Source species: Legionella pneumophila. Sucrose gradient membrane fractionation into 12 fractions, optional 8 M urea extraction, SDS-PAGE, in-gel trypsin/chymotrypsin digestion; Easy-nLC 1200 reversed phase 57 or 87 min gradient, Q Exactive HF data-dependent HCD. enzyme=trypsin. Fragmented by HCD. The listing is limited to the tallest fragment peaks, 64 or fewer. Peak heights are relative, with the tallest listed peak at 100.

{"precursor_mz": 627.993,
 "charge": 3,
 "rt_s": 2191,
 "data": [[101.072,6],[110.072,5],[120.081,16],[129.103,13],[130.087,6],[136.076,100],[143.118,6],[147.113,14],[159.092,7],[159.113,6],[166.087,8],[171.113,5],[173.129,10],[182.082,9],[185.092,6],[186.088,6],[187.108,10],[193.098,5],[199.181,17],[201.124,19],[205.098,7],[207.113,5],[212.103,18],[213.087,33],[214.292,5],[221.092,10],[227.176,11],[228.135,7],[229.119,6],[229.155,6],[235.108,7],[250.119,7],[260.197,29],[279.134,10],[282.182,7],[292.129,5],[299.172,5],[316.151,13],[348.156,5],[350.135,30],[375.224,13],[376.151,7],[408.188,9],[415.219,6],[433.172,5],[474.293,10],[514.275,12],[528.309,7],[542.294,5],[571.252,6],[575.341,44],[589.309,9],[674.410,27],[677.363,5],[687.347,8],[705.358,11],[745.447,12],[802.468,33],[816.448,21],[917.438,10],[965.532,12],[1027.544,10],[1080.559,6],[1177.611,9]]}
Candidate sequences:
1) VSLGQGYPDYGAVTVDIK (confidence 0.99)
Mods: none | Chemical formula: C85H132N20O28 | Bonds covered: 13 of 17
Marked peaks: 147.113: y1+ +K; 260.197: y2+ +I; 375.224: y3+ +D; 474.293: y4+ +V; 575.341: y5+ +T; 674.410: y6+ +V; 745.447: y7+ +A; 802.468: y8+ +G; 965.532: y9+ +Y; 1080.559: y10+ +D; 1177.611: y11+ +P; 589.309: y11++; 187.108: b2+ +VS; 542.294: b6+; 705.358: b7+ +Y; 917.438: b9+ +PD; 129.103: y1-H2O+; 130.087: y1-NH3+; 282.182: b3-H2O+; 687.347: b7-H2O+; 159.113: a2+; 677.363: a7+; 143.118: internal LG-CO; 171.113: internal LG; 173.129: internal SL-CO; 185.092: internal PD-CO; 186.088: internal GQ; 193.098: internal GY-CO; 201.124: internal SL; 213.087: internal PD; 221.092: internal GY; 228.135: internal GAV; 229.119: internal DI; 292.129: internal YGA; 299.172: internal LGQ; 316.151: internal TVD; 376.151: internal YPD; 415.219: internal VTVD; 433.172: internal GYPD; 101.072: Q immonium; 136.076: Y immonium